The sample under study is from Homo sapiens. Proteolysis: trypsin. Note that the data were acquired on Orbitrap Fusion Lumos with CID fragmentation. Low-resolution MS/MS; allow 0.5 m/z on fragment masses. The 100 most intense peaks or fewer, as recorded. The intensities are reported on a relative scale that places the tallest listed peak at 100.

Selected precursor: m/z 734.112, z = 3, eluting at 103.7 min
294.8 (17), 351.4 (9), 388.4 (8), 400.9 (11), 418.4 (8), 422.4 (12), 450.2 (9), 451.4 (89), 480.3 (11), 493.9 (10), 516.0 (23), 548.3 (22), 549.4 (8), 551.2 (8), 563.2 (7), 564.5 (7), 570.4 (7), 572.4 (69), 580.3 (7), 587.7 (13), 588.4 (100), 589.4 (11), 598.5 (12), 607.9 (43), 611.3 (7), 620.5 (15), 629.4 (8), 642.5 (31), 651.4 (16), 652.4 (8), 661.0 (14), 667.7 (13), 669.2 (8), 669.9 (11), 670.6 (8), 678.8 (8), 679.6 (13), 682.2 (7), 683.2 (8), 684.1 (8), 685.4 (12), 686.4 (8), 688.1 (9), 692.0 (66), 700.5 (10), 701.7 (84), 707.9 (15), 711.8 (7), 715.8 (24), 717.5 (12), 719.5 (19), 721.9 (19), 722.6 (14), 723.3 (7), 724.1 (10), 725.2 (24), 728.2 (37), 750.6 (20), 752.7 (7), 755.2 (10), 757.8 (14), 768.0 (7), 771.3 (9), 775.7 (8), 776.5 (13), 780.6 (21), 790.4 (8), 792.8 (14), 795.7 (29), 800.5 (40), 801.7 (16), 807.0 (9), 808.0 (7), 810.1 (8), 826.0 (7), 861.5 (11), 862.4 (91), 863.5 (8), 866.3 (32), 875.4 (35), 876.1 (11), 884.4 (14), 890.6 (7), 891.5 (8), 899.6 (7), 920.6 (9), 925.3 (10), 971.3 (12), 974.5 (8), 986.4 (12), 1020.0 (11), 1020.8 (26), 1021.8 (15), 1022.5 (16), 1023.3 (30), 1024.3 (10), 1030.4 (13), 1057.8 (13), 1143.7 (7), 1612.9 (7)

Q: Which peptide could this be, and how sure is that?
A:
1) [TMTpro]-DSLLEPALASVVIHK[TMTpro]: 99%

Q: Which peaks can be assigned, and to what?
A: {"294.8": "y(2)^2", "351.4": "y(3)^2", "400.9": "y(4)^2", "451.4": "y(1)", "493.9": "y(6)^2", "516.0": "b(7)^2", "570.4": "y(2)-H2O", "572.4": "b(8)^2", "588.4": "y(2)", "589.4": "y(2) isotope", "607.9": "b(9)^2", "620.5": "b(3)", "642.5": "b(10)-H2O^2", "651.4": "b(10)^2", "669.9": "y(10)^2", "692.0": "b(11)-H2O^2", "728.2": "precursor-H2O^3", "750.6": "b(12)^2", "800.5": "y(4)", "801.7": "y(4) isotope", "807.0": "b(13)^2", "862.4": "b(5)", "863.5": "b(5) isotope", "875.4": "b(14)^2", "891.5": "y(14)^2", "899.6": "y(5)", "1057.8": "y(7)", "1143.7": "b(8)", "1612.9": "b(13)"}

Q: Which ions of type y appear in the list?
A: y1, y2, y3, y4, y5, y6, y7, y10 and y14.

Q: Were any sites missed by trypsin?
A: The peptide contains none.